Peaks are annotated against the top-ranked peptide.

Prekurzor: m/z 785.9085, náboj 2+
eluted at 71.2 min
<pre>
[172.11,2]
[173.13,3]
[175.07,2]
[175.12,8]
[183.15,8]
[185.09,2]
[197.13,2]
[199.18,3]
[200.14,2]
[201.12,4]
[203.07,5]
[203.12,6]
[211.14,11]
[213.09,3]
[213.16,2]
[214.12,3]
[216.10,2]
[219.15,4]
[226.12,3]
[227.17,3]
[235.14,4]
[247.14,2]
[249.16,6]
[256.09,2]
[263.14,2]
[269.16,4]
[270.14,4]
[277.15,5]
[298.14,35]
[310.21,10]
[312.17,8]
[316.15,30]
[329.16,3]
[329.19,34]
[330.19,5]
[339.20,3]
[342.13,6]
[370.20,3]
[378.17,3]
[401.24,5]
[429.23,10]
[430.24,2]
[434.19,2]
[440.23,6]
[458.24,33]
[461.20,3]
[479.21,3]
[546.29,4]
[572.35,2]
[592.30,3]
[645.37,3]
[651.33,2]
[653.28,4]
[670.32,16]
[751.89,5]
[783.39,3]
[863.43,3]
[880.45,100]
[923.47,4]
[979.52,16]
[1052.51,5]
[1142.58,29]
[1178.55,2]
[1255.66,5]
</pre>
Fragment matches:
173.13,int(SL-CO)
175.07,a2
175.12,y1
183.15,int(PL-CO)
185.09,int(PD-CO)
197.13,int(VP)
199.18,int(LI-CO)
201.12,int(SL)
203.07,b2
211.14,int(PL)
213.09,int(PD)
227.17,int(LI)
235.14,int(YV-CO)
249.16,int(IY-CO)
263.14,int(YV)
277.15,int(IY)
298.14,b3-H2O
310.21,int(VPL)
312.17,y3-NH3
316.15,b3
329.19,y3
342.13,int(PDE)
401.24,a4
429.23,b4
440.23,y4-H2O
458.24,y4
592.30,b5
653.28,y6-NH3
670.32,y6
863.43,y8-NH3
880.45,y8
979.52,y9
1142.58,y10
1255.66,y11
Best candidate: DSLIYVPLPDEPGR
Estimated confidence: 99%
Alternative assignments: n/a
Mods: none; Formula: C71H111N17O23; Theoretical neutral mass: 1569.8039 Da; Error: -0.9 ppm; Bond coverage: 9 of 13; Source protein: Cell division control protein 48 (MMYC01_207717, A0A175VYV0); Location: 661-674; Observed mass: 1569.802 Da; Termini: one end was not made by the enzyme

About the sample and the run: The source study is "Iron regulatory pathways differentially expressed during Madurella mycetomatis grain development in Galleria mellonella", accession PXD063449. Species sampled: Madurella mycetomatis. Madurella mycetomatis grain formation was studied in a Galleria mellonella larval infection model by transcriptomics. The sample: strain: MM55; material: mycelia; treatment: iron limitation; time: 7 days; medium: iron-deplete yeast nitrogen base with glucose and glutamine, pH 6.5; extract: SDS lysate, FASP tryptic digest. Digestion of the proteins employed trypsin. Spectra were recorded on Q Exactive using HCD fragmentation.